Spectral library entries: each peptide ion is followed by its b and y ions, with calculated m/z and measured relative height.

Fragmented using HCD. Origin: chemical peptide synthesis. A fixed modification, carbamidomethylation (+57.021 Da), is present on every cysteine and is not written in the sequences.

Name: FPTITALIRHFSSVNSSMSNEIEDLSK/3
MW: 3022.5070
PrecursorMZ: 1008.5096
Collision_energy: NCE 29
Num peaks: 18
147.113 411 y1
234.145 523 y2
245.128 654 b2
346.176 498 b3
347.229 492 y3
459.260 403 b4
591.298 254 y5
649.374 308 b11^2
736.406 324 b13^2
833.425 267 y7
842.962 553 b15^2
1034.500 634 y9
1197.092 408 y21^2
1232.610 381 y22^2
1283.134 999 y23^2
1339.676 891 y24^2
1390.200 681 y25^2
1453.647 407 y13

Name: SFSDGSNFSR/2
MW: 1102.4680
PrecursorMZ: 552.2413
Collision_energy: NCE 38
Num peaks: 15
175.119 165 y1
235.108 363 b2
262.151 106 y2
305.651 3 y5^2
322.140 36 b3
409.219 106 y3
437.167 5 b4
494.188 7 b5
523.262 129 y4
610.294 131 y5
667.316 939 y6
695.263 4 b7
782.343 311 y7
869.375 999 y8
1016.443 6 y9

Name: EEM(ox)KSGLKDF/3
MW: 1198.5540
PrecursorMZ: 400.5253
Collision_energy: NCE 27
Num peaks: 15
166.086 999 y1
261.650 58 y4^2
281.113 175 y2
290.160 24 y5^2
333.676 73 y6^2
397.724 333 y7^2
409.208 710 y3
460.231 16 b8^2
471.242 372 y8^2
517.745 137 b9^2
522.292 257 y4
535.763 63 y9^2
579.314 439 y5
666.346 228 y6
794.441 43 y7

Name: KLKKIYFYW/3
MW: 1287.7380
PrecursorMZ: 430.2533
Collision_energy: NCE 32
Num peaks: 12
205.097 999 y1
242.186 146 b2
306.234 29 b5^2
368.160 85 y2
370.281 191 b3
387.765 57 b6^2
461.300 212 b7^2
498.376 78 b4
542.831 70 b8^2
611.460 85 b5
774.524 253 b6
921.592 192 b7

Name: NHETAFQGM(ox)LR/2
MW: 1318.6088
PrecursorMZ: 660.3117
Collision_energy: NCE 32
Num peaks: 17
175.119 95 y1
252.109 999 b2
288.203 31 y2
381.152 331 b3
435.238 10 y3
482.199 79 b4
492.260 97 y4
553.237 43 b5
603.290 218 y10^2
620.318 158 y5
700.305 36 b6
767.387 163 y6
828.363 15 b7
838.424 178 y7
939.472 405 y8
1032.420 8 b9
1068.514 380 y9

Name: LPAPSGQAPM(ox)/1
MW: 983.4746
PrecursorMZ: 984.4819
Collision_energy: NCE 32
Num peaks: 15
166.053 39 y1
211.144 79 b2
263.106 818 y2
282.181 82 b3
334.143 224 y3
379.234 45 b4
462.202 22 y4
466.266 81 b5
523.287 54 b6
651.346 444 b7
703.308 621 y7
722.383 999 b8
774.345 96 y8
819.436 37 b9
871.398 169 y9

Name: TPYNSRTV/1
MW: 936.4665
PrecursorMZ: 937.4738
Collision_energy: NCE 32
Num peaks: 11
199.108 387 b2
362.171 439 b3
375.235 209 y3
462.267 211 y4
476.214 523 b4
563.246 436 b5
576.310 282 y5
719.347 999 b6
739.373 291 y6
820.395 656 b7
836.426 979 y7

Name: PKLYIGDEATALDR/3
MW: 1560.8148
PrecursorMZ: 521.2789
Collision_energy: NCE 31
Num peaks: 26
175.119 216 y1
226.155 150 b2
237.637 30 y4^2
288.161 95 y5^2
290.146 134 y2
323.680 24 y6^2
339.239 71 b3
388.201 20 y7^2
394.221 169 b7^2
403.230 487 y3
458.742 137 b8^2
474.267 717 y4
494.261 96 b9^2
502.302 89 b4
544.785 17 b10^2
575.315 999 y5
615.386 107 b5
646.352 406 y6
672.408 44 b6
732.888 25 y13^2
775.394 120 y7
787.435 107 b7
890.421 39 y8
916.477 139 b8
947.443 76 y9
987.515 97 b9

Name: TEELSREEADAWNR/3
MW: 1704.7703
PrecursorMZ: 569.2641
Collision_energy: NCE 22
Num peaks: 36
175.119 5 y1
231.098 300 b2
238.124 4 y3^2
273.643 5 y4^2
289.162 12 y2
331.156 8 y5^2
358.682 9 b6^2
360.140 74 b3
366.675 8 y6^2
423.204 12 b7^2
431.196 2 y7^2
473.224 20 b4
475.241 53 y3
487.725 47 b8^2
523.243 32 b9^2
546.278 52 y4
560.256 4 b5
573.768 23 y9^2
580.757 42 b10^2
616.276 24 b11^2
617.284 170 y10^2
661.305 55 y5
673.826 219 y11^2
709.315 2 b12^2
716.357 5 b6
732.342 43 y6
738.347 999 y12^2
766.337 2 b13^2
802.869 83 y13^2
845.400 5 b7
861.385 7 y7
974.443 9 b8
990.428 5 y8
1045.480 7 b9
1160.507 3 b10
1231.544 3 b11